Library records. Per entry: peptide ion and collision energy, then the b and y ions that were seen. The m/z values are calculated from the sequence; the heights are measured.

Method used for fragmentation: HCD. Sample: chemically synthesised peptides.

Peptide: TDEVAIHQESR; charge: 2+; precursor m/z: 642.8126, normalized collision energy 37
175.119 14 y1
217.082 81 b2
262.151 35 y2
328.659 26 y5++
346.124 75 b3
385.201 5 y6++
391.194 10 y3
420.720 10 y7++
445.193 16 b4
470.254 7 y8++
516.230 11 b5
519.252 38 y4
534.775 3 y9++
592.289 3 y10++
656.311 97 y5
766.373 3 b7
769.395 54 y6
840.432 100 y7
939.501 29 y8
1068.543 17 y9
1183.570 4 y10

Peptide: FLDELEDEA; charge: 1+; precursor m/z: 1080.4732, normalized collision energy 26
219.098 3 y2
261.160 22 b2
334.124 7 y3
376.187 49 b3
463.167 6 y4
505.229 100 b4
576.251 15 y5
618.313 46 b5
705.294 6 y6
747.356 34 b6
820.321 4 y7
862.383 45 b7
991.425 22 b8

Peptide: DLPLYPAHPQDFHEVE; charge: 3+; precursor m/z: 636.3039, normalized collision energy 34
148.060 84 y1
229.118 54 b2
247.129 39 y2
326.171 18 b3
376.171 7 y3
439.255 3 b4
500.722 38 y8++
513.230 25 y4
569.252 20 y9++
604.770 7 y10++
653.297 100 y11++
660.299 17 y5
734.828 92 y12++
766.370 11 b13++
775.326 7 y6
791.370 29 y13++
839.897 19 y14++
1000.437 51 y8
1137.496 6 y9
1208.533 4 y10
1305.586 14 y11